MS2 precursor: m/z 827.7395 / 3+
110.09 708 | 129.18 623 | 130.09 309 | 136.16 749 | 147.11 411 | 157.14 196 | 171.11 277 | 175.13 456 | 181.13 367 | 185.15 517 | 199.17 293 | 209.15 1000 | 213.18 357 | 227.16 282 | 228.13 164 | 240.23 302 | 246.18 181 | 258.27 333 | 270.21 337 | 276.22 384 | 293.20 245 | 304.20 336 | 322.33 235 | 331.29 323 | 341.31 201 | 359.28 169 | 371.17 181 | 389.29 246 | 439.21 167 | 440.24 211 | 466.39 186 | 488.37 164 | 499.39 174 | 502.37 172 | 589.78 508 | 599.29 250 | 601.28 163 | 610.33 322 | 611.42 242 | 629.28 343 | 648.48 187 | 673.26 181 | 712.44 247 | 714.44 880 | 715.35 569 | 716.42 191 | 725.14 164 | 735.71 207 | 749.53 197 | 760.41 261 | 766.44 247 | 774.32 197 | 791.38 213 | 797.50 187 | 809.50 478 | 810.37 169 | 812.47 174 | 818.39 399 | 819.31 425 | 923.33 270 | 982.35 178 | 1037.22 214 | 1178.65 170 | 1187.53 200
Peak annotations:
mz,ion
147.11,y(1)
276.22,y(2)
389.29,y(3)
502.37,y(4)
774.32,y(7)
1187.53,y(11)
1037.22,y(18) 2+
209.15,b(2)
322.33,b(3)
466.39,b(5)
629.28,b(6)
760.41,b(7)
923.33,b(8)
599.29,b(16) 3+
129.18,y(1)-H2O
371.17,y(3)-H2O
304.20,b(3)-H2O
181.13,a(2)
601.28,a(6)
110.09,H immonium
136.16,Y immonium
Putative peptide: HAISGYMYNEKGENLSNALIEK
Conf.: very high
Other possibilities: -
Mods: none; Molecular formula: C108H169N29O36S; Share of listed intensity explained: 38%; Bond coverage: 14 of 21; Measured neutral mass: 2480.197 Da

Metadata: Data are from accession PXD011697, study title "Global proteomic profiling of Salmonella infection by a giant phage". Sample: Salmonella phage SPN3US. Experimental condition: material: cells; medium: M9CA medium with glucose. Enzymatic digestion was performed using trypsin. The measurements were made on Orbitrap Fusion Lumos. Low-resolution MS/MS; allow 0.5 m/z on fragment masses.